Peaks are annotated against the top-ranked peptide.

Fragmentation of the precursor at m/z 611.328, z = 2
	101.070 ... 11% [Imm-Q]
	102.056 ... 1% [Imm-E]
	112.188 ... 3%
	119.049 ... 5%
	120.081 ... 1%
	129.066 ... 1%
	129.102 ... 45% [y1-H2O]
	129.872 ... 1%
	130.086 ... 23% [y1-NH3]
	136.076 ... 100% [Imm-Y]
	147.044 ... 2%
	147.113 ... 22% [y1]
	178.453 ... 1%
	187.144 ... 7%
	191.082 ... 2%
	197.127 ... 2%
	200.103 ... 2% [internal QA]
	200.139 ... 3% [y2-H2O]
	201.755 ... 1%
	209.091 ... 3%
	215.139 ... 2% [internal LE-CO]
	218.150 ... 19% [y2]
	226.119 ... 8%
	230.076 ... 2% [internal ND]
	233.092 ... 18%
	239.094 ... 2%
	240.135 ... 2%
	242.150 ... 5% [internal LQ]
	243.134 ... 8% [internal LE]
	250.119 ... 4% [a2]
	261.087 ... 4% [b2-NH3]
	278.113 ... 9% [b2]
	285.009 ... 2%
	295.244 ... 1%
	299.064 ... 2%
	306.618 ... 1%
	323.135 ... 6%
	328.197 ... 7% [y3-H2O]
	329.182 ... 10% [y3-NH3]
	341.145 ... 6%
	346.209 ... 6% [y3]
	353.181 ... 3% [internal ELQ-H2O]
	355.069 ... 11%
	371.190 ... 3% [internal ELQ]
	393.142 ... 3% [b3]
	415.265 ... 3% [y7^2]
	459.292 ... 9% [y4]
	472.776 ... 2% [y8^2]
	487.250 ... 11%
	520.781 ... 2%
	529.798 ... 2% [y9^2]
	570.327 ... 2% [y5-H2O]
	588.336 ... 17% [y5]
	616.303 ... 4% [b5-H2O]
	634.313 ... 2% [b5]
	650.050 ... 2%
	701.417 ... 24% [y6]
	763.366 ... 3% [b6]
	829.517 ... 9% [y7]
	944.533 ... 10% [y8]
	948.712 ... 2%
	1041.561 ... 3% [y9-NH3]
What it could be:
* YNDKLELQAK - firm, 99%
PTMs: none | Monoisotopic mass: 1220.6401 Da | Bonds covered: 9 of 9 | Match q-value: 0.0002 | Measured neutral mass: 1220.641 Da

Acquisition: Experimental condition: organism: Treponema pedis; material: cell pellet. Cleavage enzyme: trypsin. Note that the instrument was Q Exactive.